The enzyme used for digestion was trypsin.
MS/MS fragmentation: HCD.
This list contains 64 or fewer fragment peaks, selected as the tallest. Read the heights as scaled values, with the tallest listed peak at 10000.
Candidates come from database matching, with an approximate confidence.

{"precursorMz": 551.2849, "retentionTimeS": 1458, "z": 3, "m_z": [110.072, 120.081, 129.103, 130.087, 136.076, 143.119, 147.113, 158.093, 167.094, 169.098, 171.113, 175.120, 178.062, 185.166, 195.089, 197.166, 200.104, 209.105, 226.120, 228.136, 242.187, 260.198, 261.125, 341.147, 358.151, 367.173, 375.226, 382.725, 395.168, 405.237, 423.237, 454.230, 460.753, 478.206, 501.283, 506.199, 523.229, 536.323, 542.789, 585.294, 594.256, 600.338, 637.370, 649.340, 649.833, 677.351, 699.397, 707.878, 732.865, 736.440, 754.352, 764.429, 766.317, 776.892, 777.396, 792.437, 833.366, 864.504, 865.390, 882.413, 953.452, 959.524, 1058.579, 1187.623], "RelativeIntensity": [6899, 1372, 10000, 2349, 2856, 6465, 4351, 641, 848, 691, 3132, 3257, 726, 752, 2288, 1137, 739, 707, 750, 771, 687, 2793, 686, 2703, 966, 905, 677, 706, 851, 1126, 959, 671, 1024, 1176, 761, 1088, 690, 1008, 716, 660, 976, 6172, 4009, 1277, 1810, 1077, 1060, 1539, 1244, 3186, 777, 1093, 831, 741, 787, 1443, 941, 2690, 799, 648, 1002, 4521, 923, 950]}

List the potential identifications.
VAQGEAHPYVPQDLK - 99%

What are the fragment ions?
147.113 -> y1 +K, 260.198 -> y2 +L, 375.226 -> y3 +D, 600.338 -> y5 +PQ, 959.524 -> y8 +PYV, 677.351 -> y12++, 776.892 -> y14++ +AQ, 171.113 -> b2 +VA, 953.452 -> b9, 129.103 -> y1-H2O, 130.087 -> y1-NH3, 242.187 -> y2-H2O, 732.865 -> y13-NH3++, 143.119 -> a2, 200.104 -> internal-AQ, 209.105 -> internal-AH, 226.120 -> internal-PQ, 261.125 -> internal-PY, 341.147 -> internal-PQD, 395.168 -> internal-GEAH, 454.230 -> internal-PQDL, 110.072 -> imm(H), 136.076 -> imm(Y), 777.396 -> y14++ isotope

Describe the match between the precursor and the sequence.
From the calculated m/z, 551.2861, an error of -2.2 ppm follows.

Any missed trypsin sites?
No site was missed.

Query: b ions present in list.
b2 and b9.